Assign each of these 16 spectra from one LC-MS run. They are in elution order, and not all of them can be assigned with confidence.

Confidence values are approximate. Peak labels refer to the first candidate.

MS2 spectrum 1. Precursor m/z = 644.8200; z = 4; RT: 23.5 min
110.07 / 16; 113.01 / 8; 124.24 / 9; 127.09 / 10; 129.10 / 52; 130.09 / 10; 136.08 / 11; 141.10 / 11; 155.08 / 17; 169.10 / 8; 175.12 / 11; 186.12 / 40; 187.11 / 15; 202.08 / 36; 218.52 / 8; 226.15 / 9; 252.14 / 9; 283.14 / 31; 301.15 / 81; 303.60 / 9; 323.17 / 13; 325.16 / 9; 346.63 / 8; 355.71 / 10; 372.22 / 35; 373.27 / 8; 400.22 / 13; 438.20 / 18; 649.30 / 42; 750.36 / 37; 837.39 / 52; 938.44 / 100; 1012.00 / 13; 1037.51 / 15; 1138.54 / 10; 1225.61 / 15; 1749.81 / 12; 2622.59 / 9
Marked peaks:
938.44 y8
301.15 b3
837.39 y7
649.30 y5
750.36 y6
202.08 internal SN
372.22 a4
283.14 b3-H2O
438.20 internal PGPAD
155.08 internal PG
110.07 immonium H
187.11 b2
1037.51 y9
323.17 internal PGPA
1012.00 y19^2+
400.22 b4
175.12 y1
136.08 immonium Y
127.09 internal PG-CO
1138.54 y10
325.16 y5^2+
169.10 b2-H2O
Suggested sequence: VSNVPGPADQ[+0.9840]KTGVSTVTSTSYSHR
Conf.: 90%
Close rivals: none in contention

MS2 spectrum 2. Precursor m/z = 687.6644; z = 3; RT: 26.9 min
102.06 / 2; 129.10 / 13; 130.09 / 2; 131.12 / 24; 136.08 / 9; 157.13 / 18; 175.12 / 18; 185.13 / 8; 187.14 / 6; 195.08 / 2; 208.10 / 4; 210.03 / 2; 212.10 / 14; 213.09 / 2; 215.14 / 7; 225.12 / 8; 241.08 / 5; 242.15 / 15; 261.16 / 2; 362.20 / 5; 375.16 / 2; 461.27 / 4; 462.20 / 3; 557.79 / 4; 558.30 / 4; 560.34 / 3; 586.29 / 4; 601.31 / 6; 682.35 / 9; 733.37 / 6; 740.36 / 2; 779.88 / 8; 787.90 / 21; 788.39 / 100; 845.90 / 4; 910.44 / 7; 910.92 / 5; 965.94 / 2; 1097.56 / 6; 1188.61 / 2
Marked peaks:
788.39 y13^2+
175.12 y1
242.15 b2
212.10 internal PN
136.08 immonium Y
225.12 b2-NH3
779.88 y13-NH3^2+
910.44 y15^2+
601.31 y10^2+
733.37 y6
1097.56 y9-NH3
586.29 y5
845.90 y14^2+
558.30 y9^2+ M+1
557.79 y9^2+
462.20 internal PNYS
213.09 internal DP
965.94 y16-NH3^2+
102.06 immonium E
Suggested sequence: LQEDPNYSPQRFPNAQ[+0.9840]R
Conf.: 55%
Close rivals: LQEDPNYSPQRFPN[+0.9840]AQR (45%)

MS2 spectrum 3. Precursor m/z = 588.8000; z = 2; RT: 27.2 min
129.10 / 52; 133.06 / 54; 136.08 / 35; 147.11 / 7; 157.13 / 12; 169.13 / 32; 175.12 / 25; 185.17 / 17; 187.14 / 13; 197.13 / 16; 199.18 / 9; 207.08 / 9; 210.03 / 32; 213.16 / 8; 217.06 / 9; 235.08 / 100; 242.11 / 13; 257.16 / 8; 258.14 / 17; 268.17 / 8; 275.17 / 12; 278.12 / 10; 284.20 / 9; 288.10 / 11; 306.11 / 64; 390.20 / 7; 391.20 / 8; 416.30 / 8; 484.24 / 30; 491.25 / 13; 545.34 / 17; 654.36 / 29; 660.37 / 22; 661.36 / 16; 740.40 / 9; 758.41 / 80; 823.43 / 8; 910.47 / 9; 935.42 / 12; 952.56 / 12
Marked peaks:
235.08 b2
758.41 y7
306.11 b3
129.10 y1-H2O
484.24 internal PGLTD
258.14 y2-NH3
661.36 y6
242.11 b3-CH4SO
491.25 y4
275.17 y2
288.10 b3-H2O
278.12 a3
207.08 a2
740.40 y7-H2O
217.06 b2-H2O
257.16 y2-H2O
268.17 internal IPG
147.11 y1
390.20 y3
Suggested sequence: M[+15.9949]SAIPGLTDQK
Conf.: 99%
Close rivals: none in contention

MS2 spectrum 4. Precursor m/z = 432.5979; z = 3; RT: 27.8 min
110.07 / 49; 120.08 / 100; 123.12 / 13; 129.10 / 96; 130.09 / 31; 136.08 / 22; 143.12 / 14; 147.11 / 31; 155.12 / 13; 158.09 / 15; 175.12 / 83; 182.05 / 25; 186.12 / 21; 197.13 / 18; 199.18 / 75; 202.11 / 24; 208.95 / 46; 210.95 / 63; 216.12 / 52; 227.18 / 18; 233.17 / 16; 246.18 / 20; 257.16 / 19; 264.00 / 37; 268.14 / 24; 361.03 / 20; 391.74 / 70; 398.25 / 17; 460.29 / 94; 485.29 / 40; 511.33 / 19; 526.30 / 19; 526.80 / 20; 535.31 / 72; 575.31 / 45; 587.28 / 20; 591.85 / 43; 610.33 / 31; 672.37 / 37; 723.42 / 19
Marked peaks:
460.29 y4
175.12 y1
199.18 a2
535.31 y9^2+
575.31 y5
591.85 y10^2+
672.37 y6
526.80 y9-NH3^2+
257.16 y2-NH3
526.30 y9-H2O^2+
511.33 b4
227.18 b2
398.25 internal LQR
158.09 y1-NH3
Suggested sequence: LLQRLPN[+0.9840]SVVR
Conf.: 99%
Close rivals: none in contention

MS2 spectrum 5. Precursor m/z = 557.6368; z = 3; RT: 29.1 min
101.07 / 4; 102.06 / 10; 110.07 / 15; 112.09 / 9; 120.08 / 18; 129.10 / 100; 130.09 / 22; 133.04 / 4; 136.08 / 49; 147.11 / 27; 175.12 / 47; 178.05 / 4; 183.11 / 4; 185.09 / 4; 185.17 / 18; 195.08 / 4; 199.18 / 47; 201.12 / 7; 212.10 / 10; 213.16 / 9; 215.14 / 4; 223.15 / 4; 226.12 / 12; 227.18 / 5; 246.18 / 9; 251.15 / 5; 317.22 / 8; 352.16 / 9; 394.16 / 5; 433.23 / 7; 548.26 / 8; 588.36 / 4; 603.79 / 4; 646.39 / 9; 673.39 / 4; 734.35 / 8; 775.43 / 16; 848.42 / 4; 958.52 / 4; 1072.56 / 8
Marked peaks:
129.10 y1-H2O
199.18 a2
147.11 y1
130.09 y1-NH3
102.06 immonium E
246.18 y2
1072.56 y10
317.22 y3
227.18 b2
101.07 immonium Q
673.39 y6
958.52 y9
Suggested sequence: LLEDKNGEVQN[+0.9840]LAVK
Conf.: 50%
Close rivals: LLEDKNGEVQ[+0.9840]NLAVK (45%)

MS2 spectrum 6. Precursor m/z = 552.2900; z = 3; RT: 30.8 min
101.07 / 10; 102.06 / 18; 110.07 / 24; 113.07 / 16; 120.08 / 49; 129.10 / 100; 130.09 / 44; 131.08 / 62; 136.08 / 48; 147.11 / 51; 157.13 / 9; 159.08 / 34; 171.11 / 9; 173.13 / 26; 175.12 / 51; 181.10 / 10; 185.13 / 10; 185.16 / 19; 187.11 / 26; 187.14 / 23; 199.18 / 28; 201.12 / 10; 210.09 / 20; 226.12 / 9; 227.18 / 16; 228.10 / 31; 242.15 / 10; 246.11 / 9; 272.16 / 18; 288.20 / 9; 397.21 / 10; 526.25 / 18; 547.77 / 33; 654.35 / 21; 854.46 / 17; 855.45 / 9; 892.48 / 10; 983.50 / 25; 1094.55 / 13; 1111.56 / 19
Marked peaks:
129.10 y1-H2O
131.08 a2
147.11 y1
136.08 immonium Y
130.09 y1-NH3
159.08 b2
547.77 y9-H2O^2+
228.10 b3-H2O
199.18 internal LI-CO
173.13 internal SL-CO
983.50 y8
654.35 y5
526.25 y4
272.16 internal SAL
102.06 immonium E
854.46 y7
227.18 internal LI
1094.55 y9-H2O
185.13 internal AL
201.12 internal SL
397.21 y3
157.13 internal AL-CO
246.11 b3
Suggested sequence: ASSALIQ[+0.9840]ESLKESYK
Conf.: 65%
Close rivals: ASSALIQESLKESYK isolated at M+1 (30%)

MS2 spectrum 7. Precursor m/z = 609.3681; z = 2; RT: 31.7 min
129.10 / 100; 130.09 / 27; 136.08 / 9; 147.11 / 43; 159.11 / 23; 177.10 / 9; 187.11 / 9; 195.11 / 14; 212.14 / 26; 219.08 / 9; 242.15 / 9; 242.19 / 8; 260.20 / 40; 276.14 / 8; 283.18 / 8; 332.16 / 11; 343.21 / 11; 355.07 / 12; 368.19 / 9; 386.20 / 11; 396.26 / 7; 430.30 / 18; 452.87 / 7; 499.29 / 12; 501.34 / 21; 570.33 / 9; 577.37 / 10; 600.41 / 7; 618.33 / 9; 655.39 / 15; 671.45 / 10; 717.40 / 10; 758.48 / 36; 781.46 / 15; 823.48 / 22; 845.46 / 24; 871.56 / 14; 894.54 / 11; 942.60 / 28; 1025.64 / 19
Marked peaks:
129.10 y1-H2O
147.11 y1
260.20 y2
758.48 y8
942.60 y10
130.09 y1-NH3
212.14 b2-CH4SO
845.46 b9
501.34 y5
1025.64 y11-CH4SO
430.30 y4
781.46 b9-CH4SO
871.56 y9
386.20 b8-NH3^2+
894.54 b10-CH4SO
332.16 internal M[+15.9949]AI
577.37 precursor-CH4SO^2+
671.45 y7
717.40 b7
219.08 internal M[+15.9949]A
618.33 b6
242.15 internal AVA
283.18 b3-CH4SO
242.19 y2-H2O
276.14 b2
600.41 y6
396.26 b4-CH4SO
Suggested sequence: KM[+15.9949]AISAVAGILK
Conf.: 99%
Close rivals: none in contention

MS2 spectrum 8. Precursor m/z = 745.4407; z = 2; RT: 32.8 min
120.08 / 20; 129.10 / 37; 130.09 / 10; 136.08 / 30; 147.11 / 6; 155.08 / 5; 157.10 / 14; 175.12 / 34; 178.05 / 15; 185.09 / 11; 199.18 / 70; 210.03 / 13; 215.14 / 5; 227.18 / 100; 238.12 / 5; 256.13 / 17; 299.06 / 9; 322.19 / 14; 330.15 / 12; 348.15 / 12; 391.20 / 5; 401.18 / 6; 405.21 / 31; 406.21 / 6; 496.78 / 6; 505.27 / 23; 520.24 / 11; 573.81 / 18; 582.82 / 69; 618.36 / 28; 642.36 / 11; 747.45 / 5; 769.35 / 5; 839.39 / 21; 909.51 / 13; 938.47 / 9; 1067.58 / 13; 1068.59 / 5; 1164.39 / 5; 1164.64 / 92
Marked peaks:
227.18 b2
1164.64 y11
199.18 a2
582.82 y11^2+
175.12 y1
136.08 immonium Y
618.36 y6
505.27 y5
573.81 y11-H2O^2+
256.13 internal PGT
909.51 y8
1067.58 y10
496.78 y9-H2O^2+
155.08 internal PG
215.14 internal IT
238.12 internal PGT-H2O
Suggested sequence: LLVPGTYKITASAR
Conf.: 99%
Close rivals: none in contention

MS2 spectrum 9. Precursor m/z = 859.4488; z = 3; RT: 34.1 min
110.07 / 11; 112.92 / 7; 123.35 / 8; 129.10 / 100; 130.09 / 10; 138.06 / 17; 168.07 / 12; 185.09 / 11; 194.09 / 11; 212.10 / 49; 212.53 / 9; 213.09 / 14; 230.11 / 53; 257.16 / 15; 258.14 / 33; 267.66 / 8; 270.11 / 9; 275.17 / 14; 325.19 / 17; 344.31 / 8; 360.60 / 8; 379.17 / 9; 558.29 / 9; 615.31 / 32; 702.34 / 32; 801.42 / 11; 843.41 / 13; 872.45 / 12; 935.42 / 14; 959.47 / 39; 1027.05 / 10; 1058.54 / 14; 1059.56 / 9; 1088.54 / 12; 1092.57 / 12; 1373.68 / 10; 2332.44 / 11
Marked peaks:
129.10 y1-H2O
230.11 b2
212.10 b2-H2O
959.47 y10
258.14 y2-NH3
615.31 y6
702.34 y7
325.19 b3-H2O
257.16 y2-H2O
1058.54 y11
213.09 b2-NH3
275.17 y2
872.45 y9
801.42 y8
110.07 immonium H
1373.68 b13-NH3
130.09 y1-NH3
558.29 y5
Suggested sequence: QTLPDGHLTDQALKVSAVSGPADQK
Conf.: 90%
Close rivals: none in contention

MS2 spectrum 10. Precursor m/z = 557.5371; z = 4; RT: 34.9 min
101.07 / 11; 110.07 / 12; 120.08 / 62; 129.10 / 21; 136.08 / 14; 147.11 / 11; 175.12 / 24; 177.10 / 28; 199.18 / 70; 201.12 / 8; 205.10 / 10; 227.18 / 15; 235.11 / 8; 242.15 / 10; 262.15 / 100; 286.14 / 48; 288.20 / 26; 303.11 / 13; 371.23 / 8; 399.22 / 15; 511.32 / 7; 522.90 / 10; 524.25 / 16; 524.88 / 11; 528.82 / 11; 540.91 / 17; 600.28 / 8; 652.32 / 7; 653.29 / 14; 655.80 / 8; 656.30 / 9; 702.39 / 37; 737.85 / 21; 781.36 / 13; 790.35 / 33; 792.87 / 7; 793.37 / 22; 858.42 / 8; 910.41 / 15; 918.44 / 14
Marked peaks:
262.15 y2
199.18 a2
120.08 immonium F
286.14 internal IGD
790.35 y6
175.12 y1
793.37 y13-NH3^2+
737.85 y12^2+
399.22 b4
227.18 b2
918.44 y7
653.29 y5
110.07 immonium H
101.07 immonium Q
242.15 internal LQ
656.30 y11-NH3^2+ M+1
655.80 y11-NH3^2+
600.28 y10^2+
858.42 y14^2+
371.23 a4
792.87 y13-H2O^2+
Suggested sequence: IIGDLLQFQGSHKHEFDSR
Conf.: 99%
Close rivals: none in contention

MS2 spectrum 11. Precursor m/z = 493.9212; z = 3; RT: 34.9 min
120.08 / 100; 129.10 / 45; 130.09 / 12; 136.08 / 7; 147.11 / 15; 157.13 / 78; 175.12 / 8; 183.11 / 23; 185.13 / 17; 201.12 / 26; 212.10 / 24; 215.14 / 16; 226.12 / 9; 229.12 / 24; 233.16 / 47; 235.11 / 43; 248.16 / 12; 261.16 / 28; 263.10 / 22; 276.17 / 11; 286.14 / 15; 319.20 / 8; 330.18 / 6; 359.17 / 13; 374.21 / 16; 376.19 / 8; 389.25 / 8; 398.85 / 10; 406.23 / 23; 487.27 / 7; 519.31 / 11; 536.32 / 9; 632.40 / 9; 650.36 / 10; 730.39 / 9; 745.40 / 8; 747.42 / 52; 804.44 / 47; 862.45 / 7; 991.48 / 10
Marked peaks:
120.08 immonium F
747.42 y6
129.10 y1-H2O
261.16 y2
201.12 a2
229.12 b2
374.21 y6^2+
147.11 y1
130.09 y1-NH3
991.48 y8
650.36 y5
730.39 y6-NH3
536.32 y4
389.25 y3
376.19 b3
862.45 y7
487.27 internal PNFK
Suggested sequence: LDFIEDPNFKNK
Conf.: 99%
Close rivals: none in contention

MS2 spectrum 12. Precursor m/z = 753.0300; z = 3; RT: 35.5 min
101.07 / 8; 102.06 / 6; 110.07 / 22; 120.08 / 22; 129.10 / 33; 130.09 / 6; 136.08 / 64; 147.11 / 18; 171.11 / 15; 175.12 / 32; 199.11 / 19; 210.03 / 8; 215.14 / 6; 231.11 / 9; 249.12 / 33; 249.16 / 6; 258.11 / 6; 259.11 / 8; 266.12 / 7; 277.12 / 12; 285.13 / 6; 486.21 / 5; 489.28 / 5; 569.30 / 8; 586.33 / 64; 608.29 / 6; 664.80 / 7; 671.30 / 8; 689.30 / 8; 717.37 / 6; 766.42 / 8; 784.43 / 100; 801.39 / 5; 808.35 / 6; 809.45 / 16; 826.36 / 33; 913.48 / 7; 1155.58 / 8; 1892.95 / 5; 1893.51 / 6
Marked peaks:
784.43 y7
136.08 immonium Y
586.33 y5
249.12 a2
826.36 b6
175.12 y1
110.07 immonium H
120.08 immonium F
199.11 internal PT
171.11 internal LG
277.12 b2
569.30 y5-NH3
766.42 y7-H2O
689.30 b5
1155.58 y11
259.11 b2-H2O
101.07 immonium Q
671.30 b5-H2O
266.12 internal HQ
913.48 y8
102.06 a1
808.35 b6-H2O
258.11 internal QE
285.13 internal FH
489.28 y4
486.21 b7-H2O^2+
Suggested sequence: [+42.0106]-SFFHQHYLGGQEPTPSNIR
Conf.: 99%
Close rivals: none in contention

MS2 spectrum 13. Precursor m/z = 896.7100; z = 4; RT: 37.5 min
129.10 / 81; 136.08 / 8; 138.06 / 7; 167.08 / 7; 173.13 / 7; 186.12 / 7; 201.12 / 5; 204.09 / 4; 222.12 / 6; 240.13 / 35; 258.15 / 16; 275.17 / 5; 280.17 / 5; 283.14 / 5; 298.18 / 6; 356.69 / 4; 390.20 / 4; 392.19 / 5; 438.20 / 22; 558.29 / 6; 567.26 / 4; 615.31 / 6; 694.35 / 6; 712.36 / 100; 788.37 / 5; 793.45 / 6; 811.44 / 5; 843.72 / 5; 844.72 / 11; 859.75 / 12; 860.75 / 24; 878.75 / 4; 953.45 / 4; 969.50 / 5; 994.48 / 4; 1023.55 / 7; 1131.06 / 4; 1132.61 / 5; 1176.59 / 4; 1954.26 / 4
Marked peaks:
712.36 y7
129.10 y1-H2O
240.13 b2-H2O
438.20 internal PGPAD
258.15 b2
136.08 immonium Y
173.13 internal SI-CO
558.29 y5
298.18 internal PSI
694.35 y7-H2O
615.31 y6
969.50 y10
811.44 y8
201.12 internal SI
275.17 y2
280.17 internal PSI-H2O
356.69 y7^2+
390.20 y3
Suggested sequence: EKPSIFYQQSLPSSHLTEEAKNVSAVPGPADQK isolated at M+1
Conf.: 90%
Close rivals: none in contention

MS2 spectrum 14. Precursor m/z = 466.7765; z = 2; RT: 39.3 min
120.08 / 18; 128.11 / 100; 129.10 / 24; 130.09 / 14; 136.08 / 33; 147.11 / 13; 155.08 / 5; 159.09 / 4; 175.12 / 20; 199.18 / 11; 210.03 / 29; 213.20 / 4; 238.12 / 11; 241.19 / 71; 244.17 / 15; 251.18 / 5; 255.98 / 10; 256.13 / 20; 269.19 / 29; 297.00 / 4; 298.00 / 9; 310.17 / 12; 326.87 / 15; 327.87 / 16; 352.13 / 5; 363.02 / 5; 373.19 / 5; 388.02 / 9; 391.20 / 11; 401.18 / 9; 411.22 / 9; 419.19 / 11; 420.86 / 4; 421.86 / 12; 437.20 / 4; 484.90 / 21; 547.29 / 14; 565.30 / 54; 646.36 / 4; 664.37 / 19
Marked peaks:
128.11 a1
241.19 a2
565.30 y5
136.08 immonium Y
269.19 b2
129.10 y1-H2O
256.13 internal PGT
664.37 y6
547.29 y5-H2O
130.09 y1-NH3
147.11 y1
310.17 y2
419.19 internal PGTY
238.12 internal PGT-H2O
411.22 y3
155.08 internal PG
251.18 b2-H2O
646.36 y6-H2O
Suggested sequence: [+42.0106]-LLVPGTYK
Conf.: 99%
Close rivals: none in contention

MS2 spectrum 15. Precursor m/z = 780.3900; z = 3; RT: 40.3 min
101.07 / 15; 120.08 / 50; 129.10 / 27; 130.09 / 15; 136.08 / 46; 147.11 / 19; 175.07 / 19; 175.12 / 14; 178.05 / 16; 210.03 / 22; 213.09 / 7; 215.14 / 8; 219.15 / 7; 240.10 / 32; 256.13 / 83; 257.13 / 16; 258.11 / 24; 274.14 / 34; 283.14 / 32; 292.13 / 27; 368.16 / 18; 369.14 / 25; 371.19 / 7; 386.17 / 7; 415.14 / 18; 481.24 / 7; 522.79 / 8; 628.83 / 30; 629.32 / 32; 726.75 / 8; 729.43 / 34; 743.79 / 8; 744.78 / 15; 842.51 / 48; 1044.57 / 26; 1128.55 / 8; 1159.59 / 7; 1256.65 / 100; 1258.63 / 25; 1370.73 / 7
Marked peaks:
1256.65 y11
256.13 b3-H2O
120.08 immonium F
842.51 y7
136.08 immonium Y
729.43 y6
274.14 b3
629.32 y11^2+ M+1
240.10 internal QE-H2O
628.83 y11^2+
129.10 y1-H2O
292.13 internal YQ
1044.57 y9
258.11 internal QE
147.11 y1
175.07 b2
415.14 internal PDSD
368.16 internal QQE-H2O
130.09 y1-NH3
101.07 immonium Q
522.79 y9^2+
213.09 internal PD
1159.59 y10
371.19 internal QEL
386.17 internal QQE
Suggested sequence: SSVFYQQELPDSDLPRESLK isolated at M+1
Conf.: 90%
Close rivals: none in contention

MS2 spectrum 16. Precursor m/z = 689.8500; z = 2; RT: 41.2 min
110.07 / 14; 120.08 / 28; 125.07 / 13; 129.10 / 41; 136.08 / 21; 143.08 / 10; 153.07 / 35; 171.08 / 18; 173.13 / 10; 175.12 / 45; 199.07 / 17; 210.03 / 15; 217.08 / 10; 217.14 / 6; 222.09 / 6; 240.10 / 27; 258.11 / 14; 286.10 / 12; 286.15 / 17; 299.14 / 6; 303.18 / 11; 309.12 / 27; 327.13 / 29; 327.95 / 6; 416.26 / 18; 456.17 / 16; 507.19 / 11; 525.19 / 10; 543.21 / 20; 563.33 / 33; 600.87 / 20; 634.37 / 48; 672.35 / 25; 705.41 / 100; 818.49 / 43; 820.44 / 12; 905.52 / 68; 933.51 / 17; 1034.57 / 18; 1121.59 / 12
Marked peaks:
705.41 y6
905.52 y8
634.37 y5
175.12 y1
818.49 y7
153.07 b2-H2O
563.33 y4
327.13 b4-H2O
120.08 immonium F
240.10 b3-H2O
543.21 b6-H2O
1034.57 y9
416.26 y3
171.08 b2
199.07 internal SE-H2O
286.15 y2-NH3
456.17 b5-H2O
258.11 b3
1121.59 y10
303.18 y2
143.08 a2
217.08 internal SE
Suggested sequence: [+42.0106]-AGSSESIAAFIQR
Conf.: 99%
Close rivals: none in contention

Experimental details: Source species: Homo sapiens. The sample: material: ejaculated spermatozoa. Digestion of the proteins employed trypsin. The technique used to fragment the peptides was HCD.